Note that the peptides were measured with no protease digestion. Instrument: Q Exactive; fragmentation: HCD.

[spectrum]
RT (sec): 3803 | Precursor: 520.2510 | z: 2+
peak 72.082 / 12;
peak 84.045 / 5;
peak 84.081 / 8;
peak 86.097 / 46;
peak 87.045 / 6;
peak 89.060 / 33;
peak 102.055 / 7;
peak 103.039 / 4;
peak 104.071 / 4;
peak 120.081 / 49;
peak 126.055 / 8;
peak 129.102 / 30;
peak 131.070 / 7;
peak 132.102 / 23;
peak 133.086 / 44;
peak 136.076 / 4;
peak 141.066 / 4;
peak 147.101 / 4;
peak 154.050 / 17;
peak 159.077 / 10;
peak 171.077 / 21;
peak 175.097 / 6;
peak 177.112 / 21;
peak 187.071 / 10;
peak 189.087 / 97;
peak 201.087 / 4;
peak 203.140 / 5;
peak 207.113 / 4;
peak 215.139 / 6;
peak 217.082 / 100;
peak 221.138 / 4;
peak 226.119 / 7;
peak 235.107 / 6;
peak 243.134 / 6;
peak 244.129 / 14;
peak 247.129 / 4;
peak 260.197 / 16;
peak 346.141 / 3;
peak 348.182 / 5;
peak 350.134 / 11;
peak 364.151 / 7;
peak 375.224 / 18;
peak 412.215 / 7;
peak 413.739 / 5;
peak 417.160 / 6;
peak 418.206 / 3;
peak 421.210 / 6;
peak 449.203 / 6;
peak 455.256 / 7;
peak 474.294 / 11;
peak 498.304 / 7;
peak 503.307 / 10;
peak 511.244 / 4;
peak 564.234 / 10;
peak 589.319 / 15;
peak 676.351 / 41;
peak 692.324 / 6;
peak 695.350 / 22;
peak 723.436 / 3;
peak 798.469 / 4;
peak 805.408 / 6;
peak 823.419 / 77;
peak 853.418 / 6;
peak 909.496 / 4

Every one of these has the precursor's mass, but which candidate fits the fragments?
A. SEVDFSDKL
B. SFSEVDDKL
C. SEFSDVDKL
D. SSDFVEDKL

Chosen: C (SEFSDVDKL).

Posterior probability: 99%
Fragment ions: 217.082 (b_2); 189.087 (a_2); 823.419 (y_7); 120.081 (immonium F); 86.097 (immonium L/I); 676.351 (y_6); 132.102 (y_1); 375.224 (y_3); 260.197 (y_2); 589.319 (y_5); 244.129 (int. DK); 72.082 (immonium V); 474.294 (y_4); 350.134 (int. FSD); 84.081 (immonium K-NH3); 412.215 (y_7 2+); 364.151 (b_3); 102.055 (immonium E); 417.160 (int. SDVD); 805.408 (y_7-H2O); 235.107 (int. FS); 449.203 (int. FSDV); 84.045 (immonium E-H2O); 207.113 (int. FS-CO); 511.244 (precursor-H2O 2+); 346.141 (b_3-H2O)